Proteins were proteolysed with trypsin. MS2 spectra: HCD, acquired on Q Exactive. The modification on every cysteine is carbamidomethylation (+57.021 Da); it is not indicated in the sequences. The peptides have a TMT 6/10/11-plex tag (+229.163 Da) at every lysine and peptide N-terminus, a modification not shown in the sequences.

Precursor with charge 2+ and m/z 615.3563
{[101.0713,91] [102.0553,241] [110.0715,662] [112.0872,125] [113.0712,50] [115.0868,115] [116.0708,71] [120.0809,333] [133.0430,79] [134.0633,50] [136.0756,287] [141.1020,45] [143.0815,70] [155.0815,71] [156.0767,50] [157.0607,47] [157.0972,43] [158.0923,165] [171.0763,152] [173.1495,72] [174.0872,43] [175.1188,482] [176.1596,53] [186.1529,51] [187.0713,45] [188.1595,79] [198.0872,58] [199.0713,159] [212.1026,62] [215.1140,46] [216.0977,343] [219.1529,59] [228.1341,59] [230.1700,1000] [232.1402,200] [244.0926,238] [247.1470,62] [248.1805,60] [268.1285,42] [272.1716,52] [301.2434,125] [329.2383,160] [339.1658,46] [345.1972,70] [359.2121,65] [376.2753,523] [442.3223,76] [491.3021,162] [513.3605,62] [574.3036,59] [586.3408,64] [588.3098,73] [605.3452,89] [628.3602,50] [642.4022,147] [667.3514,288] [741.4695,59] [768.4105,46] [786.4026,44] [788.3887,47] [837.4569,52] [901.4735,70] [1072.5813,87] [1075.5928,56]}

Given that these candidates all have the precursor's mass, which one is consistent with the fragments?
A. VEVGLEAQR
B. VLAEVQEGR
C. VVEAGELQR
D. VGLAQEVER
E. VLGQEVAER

B

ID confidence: 99%
Fragment ions: 230.1700 is intact tag, 175.1188 is y1, 102.0553 is Imm-E, 232.1402 is y2, 158.0923 is y1-NH3, 329.2383 is b1, 642.4022 is b4, 301.2434 is a1, 112.0872 is Imm-R-NH3, 101.0713 is Imm-Q, 442.3223 is b2, 588.3098 is y5, 901.4735 is y8, 513.3605 is b3, 741.4695 is b5, 788.3887 is y7, 215.1140 is y2-NH3